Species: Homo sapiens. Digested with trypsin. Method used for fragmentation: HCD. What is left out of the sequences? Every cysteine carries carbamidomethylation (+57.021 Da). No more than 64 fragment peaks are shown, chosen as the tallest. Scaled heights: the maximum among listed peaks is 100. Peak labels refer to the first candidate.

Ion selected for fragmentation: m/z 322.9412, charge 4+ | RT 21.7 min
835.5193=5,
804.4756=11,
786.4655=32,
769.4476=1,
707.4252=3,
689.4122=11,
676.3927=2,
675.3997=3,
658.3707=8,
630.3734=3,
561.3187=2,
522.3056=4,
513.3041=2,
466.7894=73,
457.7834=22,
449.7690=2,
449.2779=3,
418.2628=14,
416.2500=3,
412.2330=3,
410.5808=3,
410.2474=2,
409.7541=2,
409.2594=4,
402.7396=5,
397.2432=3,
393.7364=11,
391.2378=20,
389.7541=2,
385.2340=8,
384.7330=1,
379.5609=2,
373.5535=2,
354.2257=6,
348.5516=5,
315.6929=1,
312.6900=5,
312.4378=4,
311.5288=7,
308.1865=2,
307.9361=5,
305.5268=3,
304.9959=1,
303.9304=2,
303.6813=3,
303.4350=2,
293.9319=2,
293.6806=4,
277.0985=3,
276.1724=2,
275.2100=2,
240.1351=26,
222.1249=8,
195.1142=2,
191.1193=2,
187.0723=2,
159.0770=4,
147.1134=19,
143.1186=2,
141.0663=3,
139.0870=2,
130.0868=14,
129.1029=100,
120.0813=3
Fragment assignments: imm(F) (120.08) | y1-H2O (129.10) | y1-NH3 (130.09) | y1 (147.11) | y2 (275.21) | y8+++ (311.53) | y9+++ (354.23) | y6++ (389.75) | y10+++ (397.24) | y7-H2O++ (409.26) | y7-NH3++ (409.75) | internal PGTR (412.23) | y7++ (418.26) | y8-H2O++ (457.78) | y8++ (466.79) | internal PGTRVF (658.37) | y7 (835.52)
Top candidate: (ac)-GEKPGTRVFKK
How sure: 99%
Runners-up: nothing close
PTMs: acetylation on the N-terminus
Molecular formula: C58H97N17O16
Precursor mass error: +4.5 ppm
Share of listed intensity explained: 55%
Source protein: Beta-arrestin-2 (ARRB2, P32121)
Residues: 2-12
Protein's organism: Homo sapiens
Precursor neutral mass: 1287.736 Da